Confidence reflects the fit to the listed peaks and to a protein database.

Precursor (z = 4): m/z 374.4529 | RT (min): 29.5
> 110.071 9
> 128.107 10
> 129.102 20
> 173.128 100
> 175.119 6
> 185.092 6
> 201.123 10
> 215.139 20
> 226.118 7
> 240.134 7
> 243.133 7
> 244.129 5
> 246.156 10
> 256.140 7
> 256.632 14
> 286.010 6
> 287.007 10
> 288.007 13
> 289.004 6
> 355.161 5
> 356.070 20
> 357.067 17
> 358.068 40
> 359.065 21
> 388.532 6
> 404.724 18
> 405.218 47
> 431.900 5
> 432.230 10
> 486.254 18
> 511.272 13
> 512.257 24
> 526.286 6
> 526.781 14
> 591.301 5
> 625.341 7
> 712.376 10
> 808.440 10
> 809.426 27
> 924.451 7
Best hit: SILEKDPSIHQ[Deamidated]AR
Probability correct: 99%
Chemical formula: C64H107N19O22
Calculated monoisotopic mass: 1493.7838 Da
Bonds covered: 10 of 12
Protein: Tetratricopeptide repeat protein 1 (TTC1, Q99614)
Taxon: Homo sapiens
Order not shown by the fragments: S1-I2, H10-Q11
Assigned peaks:
| m/z | ion |
|---|---|
| 110.071 | H immonium |
| 173.128 | a2 |
| 175.119 | y1 |
| 185.092 | internal PS |
| 201.123 | b2 |
| 215.139 | internal LE-CO |
| 243.133 | internal LE |
| 244.129 | internal KD |
| 246.156 | y2 |
| 256.632 | y4++ |
| 405.218 | y7++ |
| 432.230 | y11+++ |
| 486.254 | internal LEKD |
| 512.257 | y4 |
| 526.781 | y9++ |
| 591.301 | y10++ |
| 625.341 | y5 |
| 712.376 | y6 |
| 809.426 | y7 |
| 924.451 | y8 |

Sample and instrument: The sample material stems from Homo sapiens. For digestion, trypsin was used. Method used for fragmentation: HCD.